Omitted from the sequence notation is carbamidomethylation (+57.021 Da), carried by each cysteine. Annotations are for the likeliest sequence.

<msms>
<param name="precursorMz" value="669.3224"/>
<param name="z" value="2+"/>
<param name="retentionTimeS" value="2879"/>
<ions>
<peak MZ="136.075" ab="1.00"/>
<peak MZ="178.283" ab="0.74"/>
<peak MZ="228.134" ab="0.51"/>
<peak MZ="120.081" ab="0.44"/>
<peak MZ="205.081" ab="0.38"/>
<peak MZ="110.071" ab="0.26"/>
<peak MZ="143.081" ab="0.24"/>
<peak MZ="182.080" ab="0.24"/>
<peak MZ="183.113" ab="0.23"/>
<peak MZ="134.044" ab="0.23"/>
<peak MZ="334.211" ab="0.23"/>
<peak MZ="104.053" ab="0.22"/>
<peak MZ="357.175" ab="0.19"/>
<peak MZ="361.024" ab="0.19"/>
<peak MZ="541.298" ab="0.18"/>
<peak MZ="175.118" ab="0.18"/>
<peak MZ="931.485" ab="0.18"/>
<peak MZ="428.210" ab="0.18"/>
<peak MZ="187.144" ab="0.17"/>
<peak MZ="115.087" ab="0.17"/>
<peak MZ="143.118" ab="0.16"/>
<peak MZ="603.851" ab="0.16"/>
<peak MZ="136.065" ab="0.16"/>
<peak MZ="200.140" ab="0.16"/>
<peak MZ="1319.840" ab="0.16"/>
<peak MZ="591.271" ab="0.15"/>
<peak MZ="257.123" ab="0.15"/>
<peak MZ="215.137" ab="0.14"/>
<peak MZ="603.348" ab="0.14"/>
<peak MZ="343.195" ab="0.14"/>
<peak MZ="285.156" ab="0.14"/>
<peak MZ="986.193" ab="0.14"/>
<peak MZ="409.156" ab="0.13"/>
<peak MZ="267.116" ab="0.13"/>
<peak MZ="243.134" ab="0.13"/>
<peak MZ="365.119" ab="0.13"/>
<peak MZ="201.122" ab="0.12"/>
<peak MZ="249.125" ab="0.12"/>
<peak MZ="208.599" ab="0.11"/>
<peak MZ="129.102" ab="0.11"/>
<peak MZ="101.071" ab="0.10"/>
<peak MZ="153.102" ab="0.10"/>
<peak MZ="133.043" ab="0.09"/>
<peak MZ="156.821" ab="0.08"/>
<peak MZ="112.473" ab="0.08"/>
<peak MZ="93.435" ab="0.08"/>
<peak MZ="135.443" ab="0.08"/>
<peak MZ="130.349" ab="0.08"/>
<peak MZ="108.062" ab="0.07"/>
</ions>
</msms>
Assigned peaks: immonium Y = 136.08; b2 = 228.13; y2 = 205.08; y1 = 134.04; immonium M = 104.05; int NLE = 357.18; b5 = 541.30; b8 = 931.49; int NLEA = 428.21; a2 = 200.14; int NYM = 409.16
Possible identities:
1) LNLEAINYMAAD - 80%
2) something unlisted - 20%
Precursor neutral mass: 1336.630 Da

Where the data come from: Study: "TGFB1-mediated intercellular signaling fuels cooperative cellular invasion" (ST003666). The sample originates from Homo sapiens. The sample: material: conditioned medium; strain: leader subpopulation. Digestion was done with trypsin. Tandem mass spectra were obtained on Thermo Orbitrap Fusion Lumos Tribrid by means of HCD fragmentation.